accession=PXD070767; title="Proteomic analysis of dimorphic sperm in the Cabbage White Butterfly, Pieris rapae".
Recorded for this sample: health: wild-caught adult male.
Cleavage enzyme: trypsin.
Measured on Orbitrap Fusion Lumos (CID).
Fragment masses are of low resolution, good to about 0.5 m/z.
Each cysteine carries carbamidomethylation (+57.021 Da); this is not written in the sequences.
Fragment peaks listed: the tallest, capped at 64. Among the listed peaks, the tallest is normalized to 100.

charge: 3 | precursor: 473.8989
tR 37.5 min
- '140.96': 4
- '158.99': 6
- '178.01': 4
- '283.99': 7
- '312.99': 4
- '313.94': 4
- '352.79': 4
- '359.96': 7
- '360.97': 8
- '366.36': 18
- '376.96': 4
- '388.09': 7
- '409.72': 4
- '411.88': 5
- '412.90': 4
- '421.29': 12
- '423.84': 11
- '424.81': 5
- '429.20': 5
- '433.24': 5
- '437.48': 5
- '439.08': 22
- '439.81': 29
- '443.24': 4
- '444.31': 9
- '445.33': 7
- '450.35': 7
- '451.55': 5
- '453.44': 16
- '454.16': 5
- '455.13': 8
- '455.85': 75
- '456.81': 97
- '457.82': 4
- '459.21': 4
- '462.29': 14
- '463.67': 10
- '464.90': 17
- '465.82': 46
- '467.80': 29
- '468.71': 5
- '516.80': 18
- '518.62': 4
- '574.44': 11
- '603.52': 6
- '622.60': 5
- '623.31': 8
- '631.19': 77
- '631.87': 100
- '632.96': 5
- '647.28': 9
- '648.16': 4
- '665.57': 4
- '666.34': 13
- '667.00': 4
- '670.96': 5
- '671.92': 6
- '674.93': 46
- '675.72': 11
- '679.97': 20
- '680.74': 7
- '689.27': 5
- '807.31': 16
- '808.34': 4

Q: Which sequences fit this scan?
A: ASNDWDSQQLKK - secure, 98%

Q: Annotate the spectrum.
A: 366.36: y6++; 388.09: b4; 421.29: y10+++; 423.84: y7++; 516.80: y8++ or b9++; 574.44: y9++; 631.19: y10++; 674.93: y11++; 689.27: b6

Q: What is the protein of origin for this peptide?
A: Uncharacterized protein (PIBRA_LOCUS10659, A0A9P0XGV9, Pieris brassicae), residues 275 to 286 (other genes whose proteins hold it: 2).

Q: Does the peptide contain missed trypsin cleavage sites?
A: 1 altogether: after K11.

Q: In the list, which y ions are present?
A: y6, y7, y9, y10 and y11.